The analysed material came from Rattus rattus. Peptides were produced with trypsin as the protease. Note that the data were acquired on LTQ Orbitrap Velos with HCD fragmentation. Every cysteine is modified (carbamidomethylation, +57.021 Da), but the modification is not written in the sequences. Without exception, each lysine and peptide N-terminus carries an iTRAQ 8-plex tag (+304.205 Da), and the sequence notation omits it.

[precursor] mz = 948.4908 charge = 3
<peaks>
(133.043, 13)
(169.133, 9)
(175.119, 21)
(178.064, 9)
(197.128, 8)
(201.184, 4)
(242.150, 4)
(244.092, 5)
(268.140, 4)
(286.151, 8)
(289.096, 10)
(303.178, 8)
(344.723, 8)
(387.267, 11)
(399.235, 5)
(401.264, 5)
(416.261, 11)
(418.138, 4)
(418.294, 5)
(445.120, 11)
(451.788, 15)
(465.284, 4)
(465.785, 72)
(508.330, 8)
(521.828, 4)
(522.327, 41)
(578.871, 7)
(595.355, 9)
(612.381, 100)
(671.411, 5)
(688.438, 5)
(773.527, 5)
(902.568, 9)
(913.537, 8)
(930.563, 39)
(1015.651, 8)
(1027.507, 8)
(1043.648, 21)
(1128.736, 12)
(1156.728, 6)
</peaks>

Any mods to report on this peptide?
None.

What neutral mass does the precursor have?
2842.451 Da, from (m/z − 1.00728) × 3.

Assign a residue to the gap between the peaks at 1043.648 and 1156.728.
The spacing comes out at 113.080. That corresponds to leucine or isoleucine (L/I), residue mass 113.084.

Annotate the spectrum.
y1 +R at 175.119, y2 +Q at 303.178, y3 +L at 416.261, y5 +PV at 612.381, y9 at 1027.507, b1 +L at 418.294, b3 +RN at 688.438, b3²⁺ at 344.723, b4²⁺ +I at 401.264, b5 +E at 930.563, b5²⁺ at 465.785, b6 +L at 1043.648, b6²⁺ at 522.327, b7 +I at 1156.728, b7²⁺ at 578.871, y2-NH3 at 286.151, y3-NH3 at 399.235, y5-NH3 at 595.355, b3-NH3 at 671.411, b5-NH3 at 913.537, a5 at 902.568, a6 at 1015.651, a7 at 1128.736, internal PV-CO at 169.133, internal PV at 197.128, internal LQ at 242.150, internal EN at 244.092, internal CQ at 289.096, internal CQE at 418.138, Imm-C(cam) at 133.043

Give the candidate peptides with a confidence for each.
LRNIELICQENEGENDPVLQR (confidence 0.99)

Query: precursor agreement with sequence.
From the calculated m/z, 948.4923, an error of -1.6 ppm follows.